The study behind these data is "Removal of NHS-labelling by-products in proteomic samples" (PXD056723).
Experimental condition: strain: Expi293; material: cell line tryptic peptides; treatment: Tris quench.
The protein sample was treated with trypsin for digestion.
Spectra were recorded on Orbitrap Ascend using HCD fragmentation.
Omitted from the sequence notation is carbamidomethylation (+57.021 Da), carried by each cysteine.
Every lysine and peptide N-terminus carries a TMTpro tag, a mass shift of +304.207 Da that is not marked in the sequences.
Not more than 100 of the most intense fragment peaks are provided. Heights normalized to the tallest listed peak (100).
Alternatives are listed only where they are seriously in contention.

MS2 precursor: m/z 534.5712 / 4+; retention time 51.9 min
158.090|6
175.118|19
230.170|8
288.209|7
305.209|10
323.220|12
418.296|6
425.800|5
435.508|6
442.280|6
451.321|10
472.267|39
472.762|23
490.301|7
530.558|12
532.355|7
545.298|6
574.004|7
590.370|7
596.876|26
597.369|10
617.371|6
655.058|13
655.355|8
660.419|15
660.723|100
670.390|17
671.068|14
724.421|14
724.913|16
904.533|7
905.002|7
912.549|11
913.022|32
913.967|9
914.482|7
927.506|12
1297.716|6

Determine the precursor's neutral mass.
First m/z − 1.00728, then × 4: 2134.256 Da.

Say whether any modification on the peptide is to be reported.
No, none to report.

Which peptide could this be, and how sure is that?
1. LKVNELREELQR | almost certain

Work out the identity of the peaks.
[(158.090, "y1-NH3"), (175.118, "y1"), (418.296, "b1"), (425.800, "b2(2+)"), (472.267, "y7(2+)"), (532.355, "b4(2+)"), (545.298, "y4"), (574.004, "b9(3+)"), (596.876, "b5(2+)")]

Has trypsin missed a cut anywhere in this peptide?
missed=2; after K2 and R7.

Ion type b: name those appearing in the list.
b1, b2, b4, b5 and b9.